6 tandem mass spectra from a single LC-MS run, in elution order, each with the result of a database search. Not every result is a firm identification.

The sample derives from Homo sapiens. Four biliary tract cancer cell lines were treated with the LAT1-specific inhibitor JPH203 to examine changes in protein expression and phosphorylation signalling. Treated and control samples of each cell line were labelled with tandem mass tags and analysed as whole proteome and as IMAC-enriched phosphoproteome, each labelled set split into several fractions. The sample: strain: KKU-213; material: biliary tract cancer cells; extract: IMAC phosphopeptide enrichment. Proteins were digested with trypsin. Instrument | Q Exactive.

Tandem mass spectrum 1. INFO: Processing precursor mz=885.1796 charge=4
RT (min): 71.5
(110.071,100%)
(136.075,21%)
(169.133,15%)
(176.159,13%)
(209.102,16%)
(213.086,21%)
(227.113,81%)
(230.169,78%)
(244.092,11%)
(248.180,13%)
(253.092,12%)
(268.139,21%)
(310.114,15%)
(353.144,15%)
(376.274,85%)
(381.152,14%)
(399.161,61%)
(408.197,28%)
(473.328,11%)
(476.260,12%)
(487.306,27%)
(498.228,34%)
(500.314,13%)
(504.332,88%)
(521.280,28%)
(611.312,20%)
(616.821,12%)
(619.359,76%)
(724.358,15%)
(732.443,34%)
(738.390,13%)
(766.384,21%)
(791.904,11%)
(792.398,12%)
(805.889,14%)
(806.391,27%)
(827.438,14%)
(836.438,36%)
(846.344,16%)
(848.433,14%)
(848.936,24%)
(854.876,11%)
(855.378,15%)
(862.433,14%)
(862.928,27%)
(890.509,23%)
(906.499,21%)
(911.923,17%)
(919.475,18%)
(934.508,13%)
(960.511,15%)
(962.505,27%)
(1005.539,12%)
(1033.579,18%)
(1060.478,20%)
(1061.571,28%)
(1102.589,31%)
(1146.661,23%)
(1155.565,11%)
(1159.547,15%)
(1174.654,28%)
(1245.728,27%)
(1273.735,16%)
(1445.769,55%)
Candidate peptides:
1. (+229.16)-NRS(+79.97)YIDRDSEYLLQENEPDGTLDQK(+229.16) with an M+1 precursor [0.85]
2. (+229.16)-NRSYIDRDS(+79.97)EYLLQENEPDGTLDQK(+229.16) with an M+1 precursor [0.10]
Mods: a TMT 6/10/11-plex tag on the N-terminus, phosphorylation on S3 and a TMT 6/10/11-plex tag on K25 | Intensity explained: 37% | Bond coverage: 9 of 24 | Protein match: ATP-dependent DNA/RNA helicase DHX36 (DHX36, Q9H2U1) | Position in protein: 159-183 | Residues the ladder does not order: N1-R2, S3-Y11, L12-E17, G20-T21
What each peak is, taking the likeliest candidate:
(110.071,100%) [none]
(136.075,21%) [immonium Y]
(169.133,15%) [none]
(176.159,13%) [none]
(209.102,16%) [none]
(213.086,21%) [none]
(227.113,81%) [none]
(230.169,78%) [whole tag]
(244.092,11%) [none]
(248.180,13%) [none]
(253.092,12%) [none]
(268.139,21%) [none]
(310.114,15%) [none]
(353.144,15%) [none]
(376.274,85%) [y1]
(381.152,14%) [none]
(399.161,61%) [none]
(408.197,28%) [none]
(473.328,11%) [none]
(476.260,12%) [none]
(487.306,27%) [y2-NH3]
(498.228,34%) [none]
(500.314,13%) [b2]
(504.332,88%) [y2]
(521.280,28%) [none]
(611.312,20%) [none]
(616.821,12%) [none]
(619.359,76%) [y3]
(724.358,15%) [b10-H3PO4^2+]
(732.443,34%) [y4]
(738.390,13%) [none]
(766.384,21%) [none]
(791.904,11%) [none]
(792.398,12%) [none]
(805.889,14%) [b11-H3PO4^2+]
(806.391,27%) [b11-H3PO4^2+ iso1]
(827.438,14%) [none]
(836.438,36%) [none]
(846.344,16%) [none]
(848.433,14%) [none]
(848.936,24%) [none]
(854.876,11%) [b11^2+]
(855.378,15%) [b11^2+ iso1]
(862.433,14%) [b12-H3PO4^2+]
(862.928,27%) [b12-H3PO4^2+ iso1]
(890.509,23%) [y6]
(906.499,21%) [none]
(911.923,17%) [none]
(919.475,18%) [none]
(934.508,13%) [none]
(960.511,15%) [b6-H3PO4]
(962.505,27%) [none]
(1005.539,12%) [y7]
(1033.579,18%) [none]
(1060.478,20%) [none]
(1061.571,28%) [none]
(1102.589,31%) [y8]
(1146.661,23%) [none]
(1155.565,11%) [none]
(1159.547,15%) [none]
(1174.654,28%) [none]
(1245.728,27%) [none]
(1273.735,16%) [none]
(1445.769,55%) [none]

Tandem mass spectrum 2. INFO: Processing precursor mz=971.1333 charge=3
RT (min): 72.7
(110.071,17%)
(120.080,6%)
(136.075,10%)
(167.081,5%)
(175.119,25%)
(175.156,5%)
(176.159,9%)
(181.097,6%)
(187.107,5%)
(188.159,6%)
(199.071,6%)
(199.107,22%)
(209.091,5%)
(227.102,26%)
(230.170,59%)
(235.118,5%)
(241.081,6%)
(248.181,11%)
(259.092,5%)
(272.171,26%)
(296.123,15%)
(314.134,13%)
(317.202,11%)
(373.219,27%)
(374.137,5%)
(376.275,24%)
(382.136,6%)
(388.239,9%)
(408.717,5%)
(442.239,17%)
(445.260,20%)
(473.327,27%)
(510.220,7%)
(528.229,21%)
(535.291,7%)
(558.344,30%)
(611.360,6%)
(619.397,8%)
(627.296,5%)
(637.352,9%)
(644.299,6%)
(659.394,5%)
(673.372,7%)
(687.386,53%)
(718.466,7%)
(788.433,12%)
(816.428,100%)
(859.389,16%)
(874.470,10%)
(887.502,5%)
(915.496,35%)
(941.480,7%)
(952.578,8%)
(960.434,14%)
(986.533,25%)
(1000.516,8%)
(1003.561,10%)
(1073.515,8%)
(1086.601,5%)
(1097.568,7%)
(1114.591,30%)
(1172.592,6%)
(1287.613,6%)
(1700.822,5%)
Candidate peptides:
1. (+229.16)-SAGLEEVAQPESVDVITSQSDS(+79.97)PTR [0.98]
Mods: a TMT 6/10/11-plex tag on the N-terminus and phosphorylation on S22 | Intensity explained: 71% | Bond coverage: 11 of 24 | Protein match: Actin remodeling regulator NHS (NHS, Q6T4R5) | Position in protein: 1308-1332 | Residues the ladder does not order: P10-S22, P23-T24
What each peak is:
(110.071,17%) [none]
(120.080,6%) [none]
(136.075,10%) [none]
(167.081,5%) [none]
(175.119,25%) [y1]
(175.156,5%) [none]
(176.159,9%) [none]
(181.097,6%) [internal-PT-H2O]
(187.107,5%) [internal-SV]
(188.159,6%) [none]
(199.071,6%) [none]
(199.107,22%) [internal-PT]
(209.091,5%) [internal-PE-H2O]
(227.102,26%) [internal-PE]
(230.170,59%) [whole tag]
(235.118,5%) [none]
(241.081,6%) [internal-EE-H2O]
(248.181,11%) [none]
(259.092,5%) [internal-EE]
(272.171,26%) [none]
(296.123,15%) [internal-PES-H2O]
(314.134,13%) [internal-PES]
(317.202,11%) [b1]
(373.219,27%) [y3]
(374.137,5%) [none]
(376.275,24%) [none]
(382.136,6%) [none]
(388.239,9%) [b2]
(408.717,5%) [none]
(442.239,17%) [y4-H3PO4]
(445.260,20%) [b3]
(473.327,27%) [none]
(510.220,7%) [none]
(528.229,21%) [internal-PESVD]
(535.291,7%) [none]
(558.344,30%) [b4]
(611.360,6%) [none]
(619.397,8%) [none]
(627.296,5%) [internal-PESVDV]
(637.352,9%) [none]
(644.299,6%) [y6-H3PO4]
(659.394,5%) [a5]
(673.372,7%) [none]
(687.386,53%) [b5]
(718.466,7%) [none]
(788.433,12%) [a6]
(816.428,100%) [b6]
(859.389,16%) [y8-H3PO4]
(874.470,10%) [none]
(887.502,5%) [a7]
(915.496,35%) [b7]
(941.480,7%) [none]
(952.578,8%) [none]
(960.434,14%) [y9-H3PO4]
(986.533,25%) [b8]
(1000.516,8%) [none]
(1003.561,10%) [none]
(1073.515,8%) [y10-H3PO4]
(1086.601,5%) [a9]
(1097.568,7%) [b9-NH3]
(1114.591,30%) [b9]
(1172.592,6%) [y11-H3PO4]
(1287.613,6%) [y12-H3PO4]
(1700.822,5%) [none]

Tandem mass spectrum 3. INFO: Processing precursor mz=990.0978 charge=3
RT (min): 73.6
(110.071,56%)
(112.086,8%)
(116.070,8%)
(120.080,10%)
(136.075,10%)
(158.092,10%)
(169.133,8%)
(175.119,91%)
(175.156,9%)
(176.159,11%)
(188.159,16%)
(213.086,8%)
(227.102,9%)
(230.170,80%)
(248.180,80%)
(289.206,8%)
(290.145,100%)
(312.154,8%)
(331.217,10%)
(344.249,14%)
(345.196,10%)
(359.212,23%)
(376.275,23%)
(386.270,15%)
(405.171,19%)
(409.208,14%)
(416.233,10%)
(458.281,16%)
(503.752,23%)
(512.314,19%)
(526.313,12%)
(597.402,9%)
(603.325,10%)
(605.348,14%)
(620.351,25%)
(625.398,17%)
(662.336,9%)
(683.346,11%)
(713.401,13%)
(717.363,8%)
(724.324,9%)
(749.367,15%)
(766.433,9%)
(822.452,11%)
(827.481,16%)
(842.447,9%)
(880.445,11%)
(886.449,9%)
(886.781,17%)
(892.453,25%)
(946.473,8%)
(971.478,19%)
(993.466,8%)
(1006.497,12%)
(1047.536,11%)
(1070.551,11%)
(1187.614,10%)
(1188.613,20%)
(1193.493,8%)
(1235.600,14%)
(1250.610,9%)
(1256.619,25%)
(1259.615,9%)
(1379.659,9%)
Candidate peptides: no confident match

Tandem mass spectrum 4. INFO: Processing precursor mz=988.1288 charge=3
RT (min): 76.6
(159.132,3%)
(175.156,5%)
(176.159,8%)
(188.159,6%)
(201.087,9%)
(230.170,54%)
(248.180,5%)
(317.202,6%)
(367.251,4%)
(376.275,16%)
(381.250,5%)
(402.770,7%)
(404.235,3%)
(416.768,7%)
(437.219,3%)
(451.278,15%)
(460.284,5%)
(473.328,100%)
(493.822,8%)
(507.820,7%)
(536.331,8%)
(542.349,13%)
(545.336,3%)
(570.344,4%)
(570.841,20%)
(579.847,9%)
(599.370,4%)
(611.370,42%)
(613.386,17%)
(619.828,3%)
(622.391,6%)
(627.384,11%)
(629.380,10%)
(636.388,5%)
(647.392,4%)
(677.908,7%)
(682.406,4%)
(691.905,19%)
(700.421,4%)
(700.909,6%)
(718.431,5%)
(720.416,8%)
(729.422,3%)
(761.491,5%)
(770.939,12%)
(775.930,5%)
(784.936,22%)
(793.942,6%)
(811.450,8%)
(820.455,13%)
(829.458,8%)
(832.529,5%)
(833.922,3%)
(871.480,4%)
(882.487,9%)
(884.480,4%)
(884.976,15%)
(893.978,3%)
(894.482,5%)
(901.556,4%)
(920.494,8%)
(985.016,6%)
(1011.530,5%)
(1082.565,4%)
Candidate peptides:
1. (+229.16)-SSK(+229.16)AS(+79.97)LGSLEGEAEAEAS(+79.97)S(+79.97)PK(+229.16) [0.95]
Mods: a TMT 6/10/11-plex tag on the N-terminus, a TMT 6/10/11-plex tag on K3, phosphorylation on S5, phosphorylation on S18, phosphorylation on S19 and a TMT 6/10/11-plex tag on K21 | Intensity explained: 47% | Bond coverage: 6 of 20 | Protein match: Neuroblast differentiation-associated protein AHNAK (AHNAK, Q09666) | Position in protein: 5745-5765 | Residues the ladder does not order: S5-S19
What each peak is:
(159.132,3%) [none]
(175.156,5%) [none]
(176.159,8%) [none]
(188.159,6%) [none]
(201.087,9%) [none]
(230.170,54%) [whole tag]
(248.180,5%) [none]
(317.202,6%) [b1]
(367.251,4%) [none]
(376.275,16%) [y1]
(381.250,5%) [b3^2+]
(402.770,7%) [none]
(404.235,3%) [b2]
(416.768,7%) [b4^2+]
(437.219,3%) [none]
(451.278,15%) [b5-H3PO4^2+]
(460.284,5%) [none]
(473.328,100%) [y2]
(493.822,8%) [none]
(507.820,7%) [b6-H3PO4^2+]
(536.331,8%) [b7-H3PO4^2+]
(542.349,13%) [y3-H3PO4]
(545.336,3%) [none]
(570.344,4%) [none]
(570.841,20%) [none]
(579.847,9%) [b8-H3PO4^2+]
(599.370,4%) [none]
(611.370,42%) [none]
(613.386,17%) [none]
(619.828,3%) [b8-H2O^2+]
(622.391,6%) [none]
(627.384,11%) [none]
(629.380,10%) [none]
(636.388,5%) [b9-H3PO4^2+]
(647.392,4%) [none]
(677.908,7%) [none]
(682.406,4%) [none]
(691.905,19%) [none]
(700.421,4%) [none]
(700.909,6%) [b10-H3PO4^2+]
(718.431,5%) [none]
(720.416,8%) [none]
(729.422,3%) [b11-H3PO4^2+]
(761.491,5%) [b3]
(770.939,12%) [none]
(775.930,5%) [none]
(784.936,22%) [none]
(793.942,6%) [b12-H3PO4^2+]
(811.450,8%) [none]
(820.455,13%) [none]
(829.458,8%) [b13-H3PO4^2+]
(832.529,5%) [b4]
(833.922,3%) [b12-H2O^2+]
(871.480,4%) [none]
(882.487,9%) [none]
(884.480,4%) [none]
(884.976,15%) [none]
(893.978,3%) [b14-H3PO4^2+]
(894.482,5%) [b14-H3PO4^2+ iso1]
(901.556,4%) [b5-H3PO4]
(920.494,8%) [none]
(985.016,6%) [none]
(1011.530,5%) [none]
(1082.565,4%) [none]

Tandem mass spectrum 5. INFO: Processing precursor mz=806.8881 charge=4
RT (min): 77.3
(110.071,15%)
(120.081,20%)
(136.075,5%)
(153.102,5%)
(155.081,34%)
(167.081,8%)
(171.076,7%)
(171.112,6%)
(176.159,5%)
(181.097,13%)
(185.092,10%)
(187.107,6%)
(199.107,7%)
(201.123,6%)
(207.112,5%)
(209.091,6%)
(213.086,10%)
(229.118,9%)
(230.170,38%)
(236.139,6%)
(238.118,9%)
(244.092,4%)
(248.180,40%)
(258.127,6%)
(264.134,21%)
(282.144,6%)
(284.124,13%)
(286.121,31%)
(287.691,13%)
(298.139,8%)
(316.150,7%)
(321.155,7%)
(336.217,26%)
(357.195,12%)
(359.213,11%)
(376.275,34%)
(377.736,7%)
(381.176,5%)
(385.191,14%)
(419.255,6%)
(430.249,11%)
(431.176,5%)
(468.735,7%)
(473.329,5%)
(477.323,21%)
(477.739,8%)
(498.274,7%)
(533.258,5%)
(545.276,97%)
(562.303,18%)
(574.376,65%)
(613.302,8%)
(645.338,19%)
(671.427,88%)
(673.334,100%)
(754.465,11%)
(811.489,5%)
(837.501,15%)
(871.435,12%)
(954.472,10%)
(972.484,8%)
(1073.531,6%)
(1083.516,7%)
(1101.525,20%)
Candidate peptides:
1. (+229.16)-EADQPTTEPGMVLDSVEAGDTT(+79.97)PPTK(+229.16) [0.85]
2. anything else [0.15]
Mods: a TMT 6/10/11-plex tag on the N-terminus, phosphorylation on T22 and a TMT 6/10/11-plex tag on K26 | Intensity explained: 75% | Bond coverage: 11 of 25 | Protein match: Phosphatase and actin regulator 4 (PHACTR4, Q8IZ21) | Position in protein: 7-32 | Residues the ladder does not order: P5-T6, P9-T22
What each peak is:
(110.071,15%) [none]
(120.081,20%) [none]
(136.075,5%) [none]
(153.102,5%) [none]
(155.081,34%) [internal-PG]
(167.081,8%) [none]
(171.076,7%) [none]
(171.112,6%) [internal-PT-CO]
(176.159,5%) [none]
(181.097,13%) [internal-PT-H2O]
(185.092,10%) [none]
(187.107,6%) [internal-SV]
(199.107,7%) [internal-PT]
(201.123,6%) [internal-LD-CO]
(207.112,5%) [none]
(209.091,6%) [none]
(213.086,10%) [none]
(229.118,9%) [internal-LD]
(230.170,38%) [whole tag]
(236.139,6%) [none]
(238.118,9%) [none]
(244.092,4%) [internal-DQ]
(248.180,40%) [none]
(258.127,6%) [none]
(264.134,21%) [none]
(282.144,6%) [none]
(284.124,13%) [internal-EPG]
(286.121,31%) [internal-PGM]
(287.691,13%) [y3^2+]
(298.139,8%) [internal-LDS-H2O]
(316.150,7%) [internal-LDS]
(321.155,7%) [none]
(336.217,26%) [y4^2+]
(357.195,12%) [none]
(359.213,11%) [b1]
(376.275,34%) [y1]
(377.736,7%) [y5-H3PO4^2+]
(381.176,5%) [none]
(385.191,14%) [internal-PGMV]
(419.255,6%) [none]
(430.249,11%) [b2]
(431.176,5%) [internal-DSVE]
(468.735,7%) [y6-NH3^2+]
(473.329,5%) [none]
(477.323,21%) [y2]
(477.739,8%) [none]
(498.274,7%) [internal-PGMVL]
(533.258,5%) [none]
(545.276,97%) [b3]
(562.303,18%) [none]
(574.376,65%) [y3]
(613.302,8%) [internal-PGMVLD]
(645.338,19%) [a4]
(671.427,88%) [y4]
(673.334,100%) [b4]
(754.465,11%) [y5-H3PO4]
(811.489,5%) [none]
(837.501,15%) [none]
(871.435,12%) [b6]
(954.472,10%) [b7-H2O]
(972.484,8%) [b7]
(1073.531,6%) [a8]
(1083.516,7%) [b8-H2O]
(1101.525,20%) [b8]

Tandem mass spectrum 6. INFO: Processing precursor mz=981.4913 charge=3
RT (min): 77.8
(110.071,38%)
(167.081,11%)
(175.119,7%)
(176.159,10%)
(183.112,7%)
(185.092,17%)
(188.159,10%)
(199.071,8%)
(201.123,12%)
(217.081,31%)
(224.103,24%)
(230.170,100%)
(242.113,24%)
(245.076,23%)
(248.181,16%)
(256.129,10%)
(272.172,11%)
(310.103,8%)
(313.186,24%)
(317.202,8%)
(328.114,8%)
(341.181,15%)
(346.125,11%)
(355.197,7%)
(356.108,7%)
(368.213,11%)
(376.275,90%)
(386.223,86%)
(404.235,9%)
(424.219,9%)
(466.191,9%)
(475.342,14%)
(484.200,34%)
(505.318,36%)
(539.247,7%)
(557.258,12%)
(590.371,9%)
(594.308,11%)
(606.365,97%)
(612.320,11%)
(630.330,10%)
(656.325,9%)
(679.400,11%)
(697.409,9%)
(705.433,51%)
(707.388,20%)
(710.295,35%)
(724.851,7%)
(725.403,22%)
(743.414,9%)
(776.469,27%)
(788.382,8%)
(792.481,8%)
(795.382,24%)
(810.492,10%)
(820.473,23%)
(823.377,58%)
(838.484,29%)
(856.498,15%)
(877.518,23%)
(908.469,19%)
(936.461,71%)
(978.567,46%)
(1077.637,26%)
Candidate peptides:
1. (+229.16)-SS(+79.97)PELLPSGVTDENEVTTAVTEK(+229.16) with an M+1 precursor [0.98]
Mods: a TMT 6/10/11-plex tag on the N-terminus, phosphorylation on S2 and a TMT 6/10/11-plex tag on K23 | Intensity explained: 76% | Bond coverage: 13 of 22 | Protein match: Epidermal growth factor receptor substrate 15 (EPS15, P42566) | Position in protein: 562-584 | Residues the ladder does not order: P3-E4, P7-E15
What each peak is:
(110.071,38%) [none]
(167.081,11%) [internal-PS-H2O]
(175.119,7%) [none]
(176.159,10%) [none]
(183.112,7%) [internal-VT-H2O]
(185.092,17%) [internal-PS]
(188.159,10%) [none]
(199.071,8%) [internal-TD-H2O]
(201.123,12%) [internal-VT]
(217.081,31%) [internal-TD]
(224.103,24%) [internal-PSG-H2O]
(230.170,100%) [whole tag]
(242.113,24%) [internal-PSG]
(245.076,23%) [internal-DE]
(248.181,16%) [none]
(256.129,10%) [none]
(272.172,11%) [none]
(310.103,8%) [none]
(313.186,24%) [none]
(317.202,8%) [b1]
(328.114,8%) [internal-TDE-H2O]
(341.181,15%) [internal-PSGV]
(346.125,11%) [internal-TDE]
(355.197,7%) [internal-LPSG]
(356.108,7%) [none]
(368.213,11%) [none]
(376.275,90%) [y1]
(386.223,86%) [b2-H3PO4]
(404.235,9%) [none]
(424.219,9%) [none]
(466.191,9%) [b2-H2O]
(475.342,14%) [none]
(484.200,34%) [b2]
(505.318,36%) [y2]
(539.247,7%) [none]
(557.258,12%) [internal-PSGVTD]
(590.371,9%) [none]
(594.308,11%) [none]
(606.365,97%) [y3]
(612.320,11%) [b4-H3PO4]
(630.330,10%) [none]
(656.325,9%) [none]
(679.400,11%) [none]
(697.409,9%) [none]
(705.433,51%) [y4]
(707.388,20%) [none]
(710.295,35%) [b4]
(724.851,7%) [none]
(725.403,22%) [b5-H3PO4]
(743.414,9%) [none]
(776.469,27%) [y5]
(788.382,8%) [none]
(792.481,8%) [none]
(795.382,24%) [a5]
(810.492,10%) [none]
(820.473,23%) [none]
(823.377,58%) [b5]
(838.484,29%) [b6-H3PO4]
(856.498,15%) [none]
(877.518,23%) [y6]
(908.469,19%) [a6]
(936.461,71%) [b6]
(978.567,46%) [y7]
(1077.637,26%) [y8]